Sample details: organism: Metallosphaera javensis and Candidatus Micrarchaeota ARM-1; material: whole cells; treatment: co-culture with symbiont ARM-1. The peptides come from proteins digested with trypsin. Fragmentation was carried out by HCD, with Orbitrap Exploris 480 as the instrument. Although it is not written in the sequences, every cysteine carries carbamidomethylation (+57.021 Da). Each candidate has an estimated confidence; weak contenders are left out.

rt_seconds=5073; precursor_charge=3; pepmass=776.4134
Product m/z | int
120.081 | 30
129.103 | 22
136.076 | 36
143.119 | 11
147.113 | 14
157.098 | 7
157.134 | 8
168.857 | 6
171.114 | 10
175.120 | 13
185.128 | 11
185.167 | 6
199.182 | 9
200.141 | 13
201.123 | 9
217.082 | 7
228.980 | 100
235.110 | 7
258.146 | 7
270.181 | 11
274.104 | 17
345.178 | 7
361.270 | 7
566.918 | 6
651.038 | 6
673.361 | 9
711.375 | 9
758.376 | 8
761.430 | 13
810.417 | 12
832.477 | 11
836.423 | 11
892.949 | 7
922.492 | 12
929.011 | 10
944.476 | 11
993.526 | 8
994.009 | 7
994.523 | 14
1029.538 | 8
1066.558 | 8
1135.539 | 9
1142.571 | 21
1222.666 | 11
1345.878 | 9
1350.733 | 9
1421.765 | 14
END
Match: GVIAVSAGNHAQGVAYAAMT(+27.99)LGIK (confidence 0.35)
Neutral mass: 2326.218 Da
Identified fragments:
136.08 → immonium Y
129.10 → a(2)
147.11 → y(1)
1421.77 → y(14)
761.43 → y(7)
810.42 → b(18)-H2O++
1222.67 → y(12)
270.18 → b(3)
832.48 → y(8)
944.48 → y(19)++
673.36 → y(6)-NH3
711.38 → y(14)++
1350.73 → y(13)
1066.56 → y(10)
1029.54 → y(21)++
258.15 → internal AVS
994.01 → y(20)++
157.10 → b(2)